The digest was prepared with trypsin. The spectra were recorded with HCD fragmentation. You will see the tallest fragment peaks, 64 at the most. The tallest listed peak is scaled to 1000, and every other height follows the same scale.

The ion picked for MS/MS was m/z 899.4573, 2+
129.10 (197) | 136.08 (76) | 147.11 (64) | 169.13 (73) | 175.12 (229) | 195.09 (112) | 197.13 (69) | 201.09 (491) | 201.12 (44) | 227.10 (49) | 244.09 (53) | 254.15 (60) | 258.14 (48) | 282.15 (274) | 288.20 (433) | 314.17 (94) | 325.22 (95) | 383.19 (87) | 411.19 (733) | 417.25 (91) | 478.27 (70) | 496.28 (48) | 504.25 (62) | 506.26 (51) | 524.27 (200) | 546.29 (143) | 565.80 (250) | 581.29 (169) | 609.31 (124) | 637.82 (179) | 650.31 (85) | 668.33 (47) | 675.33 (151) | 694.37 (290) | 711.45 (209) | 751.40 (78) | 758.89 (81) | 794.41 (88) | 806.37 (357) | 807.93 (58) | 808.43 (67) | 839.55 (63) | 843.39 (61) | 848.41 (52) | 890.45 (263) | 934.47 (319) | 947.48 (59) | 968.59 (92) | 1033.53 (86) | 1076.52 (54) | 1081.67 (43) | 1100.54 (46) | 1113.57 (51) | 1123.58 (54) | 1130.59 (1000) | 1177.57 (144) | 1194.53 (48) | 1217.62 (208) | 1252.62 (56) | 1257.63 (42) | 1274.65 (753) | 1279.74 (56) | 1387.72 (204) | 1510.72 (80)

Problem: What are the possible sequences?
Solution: (pyro)-QVAELGSPVKMEEEIR - secure, 99%

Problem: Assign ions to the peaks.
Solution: 169.13 internal PV-28 | 175.12 y1 | 197.13 internal PV | 201.09 internal AE | 254.15 a3 | 258.14 internal LGS | 282.15 b3 | 288.20 y2 | 314.17 internal AEL | 325.22 internal PVK | 383.19 a4 | 411.19 b4 | 417.25 y3 | 496.28 a5 | 506.26 b5-18 | 524.27 b5 | 546.29 y4 | 565.80 y9(2+) | 581.29 b6 | 609.31 y10(2+) | 637.82 y11(2+) | 650.31 b7-18 | 668.33 b7 | 675.33 y5 | 694.37 y12(2+) | 758.89 y13(2+) | 794.41 y14(2+) | 806.37 y6 | 890.45 p-18(2+) | 934.47 y7 | 1033.53 y8 | 1113.57 y9-17 | 1123.58 b11 | 1130.59 y9 | 1217.62 y10 | 1252.62 b12 | 1257.63 y11-17 | 1274.65 y11 | 1387.72 y12 | 1510.72 b14

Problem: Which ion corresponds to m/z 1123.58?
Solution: You are looking at b11 at m/z 1123.58, which corresponds to the first 11 residues (QVAELGSPVKM), charge 1+.

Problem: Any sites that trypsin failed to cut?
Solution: Missed cleavage count: 1; located after K10.

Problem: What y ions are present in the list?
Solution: y1, y2, y3, y4, y5, y6, y7, y8, y9, y10, y11, y12, y13 and y14.

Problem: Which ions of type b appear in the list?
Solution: b3, b4, b5, b6, b7, b11, b12 and b14.